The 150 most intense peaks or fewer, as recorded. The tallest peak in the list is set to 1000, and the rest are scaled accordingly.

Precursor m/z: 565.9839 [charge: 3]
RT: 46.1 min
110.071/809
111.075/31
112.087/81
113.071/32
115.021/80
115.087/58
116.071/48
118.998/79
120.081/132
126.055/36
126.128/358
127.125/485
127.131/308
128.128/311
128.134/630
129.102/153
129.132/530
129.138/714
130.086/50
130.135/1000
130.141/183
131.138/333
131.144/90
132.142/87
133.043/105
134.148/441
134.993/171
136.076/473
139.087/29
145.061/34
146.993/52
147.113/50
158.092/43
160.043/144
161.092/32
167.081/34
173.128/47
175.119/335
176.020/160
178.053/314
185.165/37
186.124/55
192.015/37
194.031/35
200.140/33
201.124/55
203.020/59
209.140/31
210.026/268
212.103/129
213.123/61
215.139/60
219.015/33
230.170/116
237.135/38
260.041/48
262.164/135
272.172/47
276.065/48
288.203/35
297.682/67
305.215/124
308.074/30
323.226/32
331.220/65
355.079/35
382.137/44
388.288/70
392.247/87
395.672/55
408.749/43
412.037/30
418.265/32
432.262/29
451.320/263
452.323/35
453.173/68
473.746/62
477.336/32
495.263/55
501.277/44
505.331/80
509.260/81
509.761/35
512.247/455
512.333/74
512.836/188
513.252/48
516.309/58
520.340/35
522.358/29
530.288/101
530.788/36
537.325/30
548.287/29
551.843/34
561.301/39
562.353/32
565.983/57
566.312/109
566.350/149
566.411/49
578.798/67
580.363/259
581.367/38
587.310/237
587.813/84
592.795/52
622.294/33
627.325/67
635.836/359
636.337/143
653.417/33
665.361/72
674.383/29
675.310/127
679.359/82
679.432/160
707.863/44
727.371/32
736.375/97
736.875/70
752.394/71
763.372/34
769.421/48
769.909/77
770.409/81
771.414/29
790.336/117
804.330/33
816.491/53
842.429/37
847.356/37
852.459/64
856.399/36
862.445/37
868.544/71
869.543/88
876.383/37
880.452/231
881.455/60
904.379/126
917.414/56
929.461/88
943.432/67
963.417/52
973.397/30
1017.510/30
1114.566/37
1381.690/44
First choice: [TMTpro]-SLC[Carbamidomethyl]SQHVEK[TMTpro] [99%]
Molecular formula: C60[13C]14H124N16[15N]4O22S
Calculated mass: 1694.9271 Da
Precursor mass error: +1.6 ppm
Cleavages seen: 8 of 8
Protein match: Nuclear receptor ROR-gamma (Rorc, P51450)
Position in protein: 472-480
Taxon: Mus musculus
Ions assigned: 451.320 y1+ | 580.363 y2+ | 679.432 y3+ | 816.491 y4+ | 408.749 y4++ | 392.247 b1+ | 505.331 b2+ | 665.361 b3+ | 752.394 b4+ | 880.452 b5+ | 1017.510 b6+ | 509.260 b6++ | 562.353 y2-H2O+ | 587.310 y7-H2O++ | 862.445 b5-H2O+ | 477.336 a2+ | 852.459 a5+ | 565.983 precursor+++ | 110.071 imm H | 133.043 imm C(cam) | 305.215 intact tag | 126.128 reporter ion | 127.125 reporter ion | 127.131 reporter ion | 128.128 reporter ion | 128.134 reporter ion | 129.132 reporter ion | 129.138 reporter ion | 130.135 reporter ion | 130.141 reporter ion | 131.138 reporter ion | 131.144 reporter ion | 132.142 reporter ion | 134.148 reporter ion | 111.075 imm H iso1 | 452.323 y1+ iso1 | 509.761 b6++ iso1 | 581.367 y2+ iso1 | 587.813 y7-H2O++ iso1 | 881.455 b5+ iso1

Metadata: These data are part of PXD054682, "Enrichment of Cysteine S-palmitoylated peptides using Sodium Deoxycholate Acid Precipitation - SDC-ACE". Species in the dataset: Acyrthosiphon pisum and Mus musculus. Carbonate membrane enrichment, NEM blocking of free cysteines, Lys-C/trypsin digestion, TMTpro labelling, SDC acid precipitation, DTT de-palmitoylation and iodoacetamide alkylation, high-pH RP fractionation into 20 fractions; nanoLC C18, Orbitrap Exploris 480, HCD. Experimental condition: material: tissue membrane protein fraction (pooled TMT mix of six tissues); tmt channels: kidney, heart, brain, liver, brown adipose tissue, white adipose tissue (2 replicates each), tissue mixture; extract: SDC-ACE enriched de-palmitoylated peptides; method: TMTpro labelling, high pH RP fractionation, Orbitrap Exploris 480, HCD; fraction: high pH fraction 05. Protein digestion was performed with trypsin. Fragmentation was carried out by HCD.